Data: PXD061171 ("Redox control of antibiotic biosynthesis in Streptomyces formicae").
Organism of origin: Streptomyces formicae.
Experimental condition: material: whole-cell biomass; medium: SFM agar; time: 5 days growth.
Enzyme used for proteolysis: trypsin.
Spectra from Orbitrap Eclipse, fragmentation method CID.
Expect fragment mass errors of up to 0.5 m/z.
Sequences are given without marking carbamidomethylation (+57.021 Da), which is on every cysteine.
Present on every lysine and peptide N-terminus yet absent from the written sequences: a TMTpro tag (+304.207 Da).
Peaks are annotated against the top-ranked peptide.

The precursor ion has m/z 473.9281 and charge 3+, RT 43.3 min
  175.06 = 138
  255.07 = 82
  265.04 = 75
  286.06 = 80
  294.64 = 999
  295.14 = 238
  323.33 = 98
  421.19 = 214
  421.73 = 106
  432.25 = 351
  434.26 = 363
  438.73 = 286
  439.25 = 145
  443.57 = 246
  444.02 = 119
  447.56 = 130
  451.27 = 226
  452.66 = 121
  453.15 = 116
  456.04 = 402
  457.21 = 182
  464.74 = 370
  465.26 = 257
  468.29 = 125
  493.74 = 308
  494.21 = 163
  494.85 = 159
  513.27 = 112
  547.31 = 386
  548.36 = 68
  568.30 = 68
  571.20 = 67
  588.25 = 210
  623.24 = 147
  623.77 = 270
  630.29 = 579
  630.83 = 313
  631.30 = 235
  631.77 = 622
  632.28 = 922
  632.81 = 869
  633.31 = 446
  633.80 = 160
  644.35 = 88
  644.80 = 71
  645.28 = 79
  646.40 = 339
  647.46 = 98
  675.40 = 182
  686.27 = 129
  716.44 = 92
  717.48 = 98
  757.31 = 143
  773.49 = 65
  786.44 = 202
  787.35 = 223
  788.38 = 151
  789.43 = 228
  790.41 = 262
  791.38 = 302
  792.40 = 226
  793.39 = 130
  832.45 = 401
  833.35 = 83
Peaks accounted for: y1 (175.06), y4++ (294.64), y3 (432.25), b1 (434.26), y8++ (493.74), b2 (547.31), b2 isotope (548.36), y4-NH3 (571.20), y4 (588.25), b8++ (623.24), b3 (646.40), b3 isotope (647.46), y5-NH3 (686.27), b4 (717.48), y6-NH3 (757.31), b5 (832.45), b5 isotope (833.35)
Assignment: ELVADRPCR
Match confidence: 0.99
Could also be: -
Modified residues: only the fixed ones
Elemental formula: C53[13C]7H103N17[15N]2O18S
Calculated monoisotopic mass: 1418.7625 Da
Precursor error: -0.0 ppm
Share of listed intensity explained: 29%
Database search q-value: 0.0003
From protein: HTH lysR-type domain-containing protein (KY5_2783c, A0A291Q7V7)
Residues: 263-271
Protein's organism: Streptomyces formicae
Neutral mass: 1418.762 Da
Order not shown by the fragments: P7-C8